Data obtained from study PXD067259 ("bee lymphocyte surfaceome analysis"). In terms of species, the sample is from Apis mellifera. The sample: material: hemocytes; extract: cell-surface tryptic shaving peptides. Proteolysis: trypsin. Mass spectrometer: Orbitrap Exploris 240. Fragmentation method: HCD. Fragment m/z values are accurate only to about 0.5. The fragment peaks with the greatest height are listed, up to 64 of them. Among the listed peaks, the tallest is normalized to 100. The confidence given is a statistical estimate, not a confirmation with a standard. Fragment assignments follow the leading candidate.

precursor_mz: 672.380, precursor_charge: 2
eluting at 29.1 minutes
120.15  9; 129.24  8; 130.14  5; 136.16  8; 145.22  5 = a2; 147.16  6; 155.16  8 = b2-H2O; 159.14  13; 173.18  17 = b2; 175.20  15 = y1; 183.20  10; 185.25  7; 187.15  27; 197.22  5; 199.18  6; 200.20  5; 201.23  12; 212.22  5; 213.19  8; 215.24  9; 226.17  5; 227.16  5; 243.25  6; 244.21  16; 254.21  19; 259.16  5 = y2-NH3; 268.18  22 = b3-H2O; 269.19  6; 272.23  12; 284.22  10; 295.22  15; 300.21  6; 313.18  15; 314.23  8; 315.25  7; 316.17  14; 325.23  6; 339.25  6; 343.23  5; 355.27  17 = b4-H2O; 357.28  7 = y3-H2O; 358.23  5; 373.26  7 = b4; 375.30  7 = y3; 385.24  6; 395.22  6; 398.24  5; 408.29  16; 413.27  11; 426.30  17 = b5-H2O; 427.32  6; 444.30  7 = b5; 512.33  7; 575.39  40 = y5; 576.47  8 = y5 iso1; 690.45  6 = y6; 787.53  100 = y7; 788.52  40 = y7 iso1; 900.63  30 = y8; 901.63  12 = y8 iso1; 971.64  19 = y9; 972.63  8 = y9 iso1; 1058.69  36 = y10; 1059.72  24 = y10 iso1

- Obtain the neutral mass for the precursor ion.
  1342.745 Da; that is (m/z − 1.00728) times 2.

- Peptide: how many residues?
  13 residues long.

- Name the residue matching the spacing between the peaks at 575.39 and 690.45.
  A difference of 115.06 is observed; it matches aspartate (D), residue mass 115.03.

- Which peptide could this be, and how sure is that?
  {"ATISALPDTVVTR": "firm"}